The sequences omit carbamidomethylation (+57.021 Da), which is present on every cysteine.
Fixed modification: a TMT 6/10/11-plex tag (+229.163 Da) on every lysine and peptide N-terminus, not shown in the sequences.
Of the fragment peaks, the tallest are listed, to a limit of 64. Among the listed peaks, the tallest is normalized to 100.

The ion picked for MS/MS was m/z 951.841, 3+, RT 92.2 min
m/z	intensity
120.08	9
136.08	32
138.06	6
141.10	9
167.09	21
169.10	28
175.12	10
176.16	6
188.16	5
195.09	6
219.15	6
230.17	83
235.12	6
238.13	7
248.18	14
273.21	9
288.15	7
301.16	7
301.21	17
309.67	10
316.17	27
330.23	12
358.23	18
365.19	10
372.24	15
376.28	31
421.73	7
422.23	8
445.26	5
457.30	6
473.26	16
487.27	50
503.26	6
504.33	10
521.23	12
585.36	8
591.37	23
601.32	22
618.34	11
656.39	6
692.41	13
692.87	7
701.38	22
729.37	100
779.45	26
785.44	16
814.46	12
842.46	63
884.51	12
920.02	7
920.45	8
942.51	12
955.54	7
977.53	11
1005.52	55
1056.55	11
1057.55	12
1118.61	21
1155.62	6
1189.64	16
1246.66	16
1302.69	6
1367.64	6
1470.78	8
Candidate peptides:
1) AADNQIYIAGHPAFVNYSTSQK 99%
Mods: only the fixed ones
Elemental formula: C123[13C]8H199N31[15N]2O38
Calculated monoisotopic mass: 2852.4863 Da
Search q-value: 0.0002
Taxon: Mus musculus
Measured neutral mass: 2852.501 Da
Fragment annotation: 120.08 [immonium F]; 136.08 [immonium Y]; 141.10 [internal-PA-CO]; 167.09 [internal-GH-CO]; 169.10 [internal-PA]; 195.09 [internal-GH]; 230.17 [intact tag]; 235.12 [internal-HP]; 273.21 [a1]; 301.21 [b1]; 316.17 [internal-PAF]; 372.24 [b2]; 376.28 [y1]; 487.27 [b3]; 504.33 [y2]; 591.37 [y3]; 601.32 [b4]; 692.41 [y4]; 701.38 [a5]; 729.37 [b5]; 779.45 [y5]; 814.46 [a6]; 842.46 [b6]; 942.51 [y6]; 977.53 [a7]; 1005.52 [b7]; 1056.55 [y7]; 1057.55 [y7 iso1]; 1118.61 [b8]; 1155.62 [y8]; 1189.64 [b9]; 1246.66 [b10]; 1302.69 [y9]; 1470.78 [y11]

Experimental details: The sample analysed here came from Mus musculus. The sample: material: spinal cord, Triton X-100 insoluble fraction; extract: 0.5% Triton X-100 insoluble fraction. Proteins were proteolysed with trypsin. The mass spectrometer used for acquisition was Orbitrap Fusion Lumos.